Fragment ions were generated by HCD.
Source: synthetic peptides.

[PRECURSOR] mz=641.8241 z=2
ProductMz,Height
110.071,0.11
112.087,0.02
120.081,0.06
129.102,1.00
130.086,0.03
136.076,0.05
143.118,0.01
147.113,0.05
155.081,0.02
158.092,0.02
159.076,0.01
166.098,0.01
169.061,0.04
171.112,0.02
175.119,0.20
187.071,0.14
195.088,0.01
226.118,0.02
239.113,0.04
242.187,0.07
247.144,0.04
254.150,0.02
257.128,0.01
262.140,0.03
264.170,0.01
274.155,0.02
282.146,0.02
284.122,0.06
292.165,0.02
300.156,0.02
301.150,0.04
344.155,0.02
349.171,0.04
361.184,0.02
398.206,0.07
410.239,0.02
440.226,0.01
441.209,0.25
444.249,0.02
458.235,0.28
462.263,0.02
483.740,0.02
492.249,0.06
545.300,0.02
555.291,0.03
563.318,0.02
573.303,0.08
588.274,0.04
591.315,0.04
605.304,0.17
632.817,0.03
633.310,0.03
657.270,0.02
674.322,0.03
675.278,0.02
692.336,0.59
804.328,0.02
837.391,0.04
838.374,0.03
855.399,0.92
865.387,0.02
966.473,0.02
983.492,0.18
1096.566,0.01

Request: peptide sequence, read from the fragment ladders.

The precursor appears at m/z 641.8241 with charge 2+; its neutral mass is 1281.634 Da.

y ions, from the C-terminus, starting at water plus a proton (19.018):
y1 175.119: +156.101 = R
y 361.184: +186.065 = perhaps W, or A + D, or E + G (order unknown)
y 458.235: +97.051 = P
y 605.304: +147.069 = F
y 692.336: +87.032 = S
y 855.399: +163.063 = Y
y 983.492: +128.093 = K
End of the y ladder to MH+: 299.15 = perhaps L/I + W (order unknown)

Stepping through the b ions from the N-terminus, beginning from a proton (1.007):
b 187.071: +186.064 = perhaps W, or A + D, or E + G (order unknown)
b 300.156: +113.085 = L/I
b 591.315: +291.159 = perhaps K + Y (order unknown)

From these steps alone: [gap 186.064]LKYSFP[gap 186.065]R. Mass does not tell L from I, so L stands for either.

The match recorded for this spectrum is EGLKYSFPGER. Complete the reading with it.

186.064: EG, 186.064 by calculation
186.065: GE, 186.064 by calculation
The whole peptide comes to 1281.635 Da, against 1281.634 measured.

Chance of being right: 99%
Labelled peaks: 112.087 imm(R-NH3), 120.081 imm(F), 136.076 imm(Y), 143.118 int GL-CO, 155.081 int PG, 158.092 y1-NH3, 159.076 a2, 169.061 b2-H2O, 171.112 int GL, 175.119 y1, 187.071 b2, 242.187 int LK, 264.170 int KY-CO, 282.146 b3-H2O, 284.122 int PGE, 292.165 int KY, 300.156 b3, 344.155 y3-NH3, 361.184 y3, 410.239 b4-H2O, 440.226 y4-H2O, 441.209 y4-NH3, 458.235 y4, 483.740 y8-NH3 2+, 492.249 y8 2+, 563.318 a5, 573.303 b5-H2O, 588.274 y5-NH3, 591.315 b5, 605.304 y5, 632.817 precursor-H2O 2+, 633.310 precursor-NH3 2+, 674.322 y6-H2O, 692.336 y6, 837.391 y7-H2O, 838.374 y7-NH3, 855.399 y7, 966.473 y8-NH3, 983.492 y8